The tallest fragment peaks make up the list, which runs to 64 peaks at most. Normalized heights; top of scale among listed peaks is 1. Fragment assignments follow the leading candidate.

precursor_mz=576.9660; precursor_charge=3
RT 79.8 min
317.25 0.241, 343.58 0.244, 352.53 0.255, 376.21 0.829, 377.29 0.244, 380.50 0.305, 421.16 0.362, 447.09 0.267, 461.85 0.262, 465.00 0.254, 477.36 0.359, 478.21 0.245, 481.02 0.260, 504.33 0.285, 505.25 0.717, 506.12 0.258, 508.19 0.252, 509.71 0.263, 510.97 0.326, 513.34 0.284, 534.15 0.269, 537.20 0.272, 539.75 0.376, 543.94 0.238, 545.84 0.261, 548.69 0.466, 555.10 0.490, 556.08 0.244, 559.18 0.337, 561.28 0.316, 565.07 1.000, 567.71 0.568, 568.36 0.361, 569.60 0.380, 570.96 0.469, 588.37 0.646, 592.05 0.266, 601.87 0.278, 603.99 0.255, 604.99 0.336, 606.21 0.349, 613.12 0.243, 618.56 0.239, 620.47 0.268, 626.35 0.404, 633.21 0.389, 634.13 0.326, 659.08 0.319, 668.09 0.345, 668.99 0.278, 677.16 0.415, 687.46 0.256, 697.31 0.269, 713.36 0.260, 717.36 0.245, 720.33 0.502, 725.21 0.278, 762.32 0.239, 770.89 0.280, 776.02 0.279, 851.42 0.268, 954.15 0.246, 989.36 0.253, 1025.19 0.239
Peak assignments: 376.21 [y1] | 505.25 [y2] | 720.33 [b7 or y11^2+] | 570.96 [precursor-H2O^3+] | 548.69 [b11^2+] | 677.16 [y10^2+ or b13^2+] | 626.35 [y9^2+] | 633.21 [y3] | 569.60 [y8^2+] | 504.33 [b10-H2O^2+] | 513.34 [b10^2+] | 770.89 [y12^2+] | 461.85 [y6^2+] | 506.12 [y2 isotope] | 377.29 [y1 isotope] | 613.12 [b12^2+] | 317.25 [y3^2+]
Candidate: STTSTIESFAAQEK(tmt)
P(correct): 0.99
Modifications: a TMT 6/10/11-plex tag on K14
Molecular formula: C71[13C]4H122N17[15N]O28
Calculated mass: 1727.8780 Da
Precursor mass error: -1.1 ppm
Explained intensity: 31%
Bonds covered: 8 of 13
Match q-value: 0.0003
Protein: Luc7-like protein 3 (LUC7L3, O95232)
Protein's organism: Homo sapiens
Observed mass: 1727.876 Da
Residues the ladder does not order: S1-T2, T3-T5, E7-S8, F9-A10

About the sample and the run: The sample was obtained from Homo sapiens. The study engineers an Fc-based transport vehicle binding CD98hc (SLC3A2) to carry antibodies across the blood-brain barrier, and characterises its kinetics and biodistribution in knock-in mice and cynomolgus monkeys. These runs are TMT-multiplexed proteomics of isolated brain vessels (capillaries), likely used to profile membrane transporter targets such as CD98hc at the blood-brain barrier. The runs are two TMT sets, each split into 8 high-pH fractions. Digest: trypsin. Measured on Orbitrap Fusion (CID). Fragment masses are of low resolution, good to about 0.5 m/z.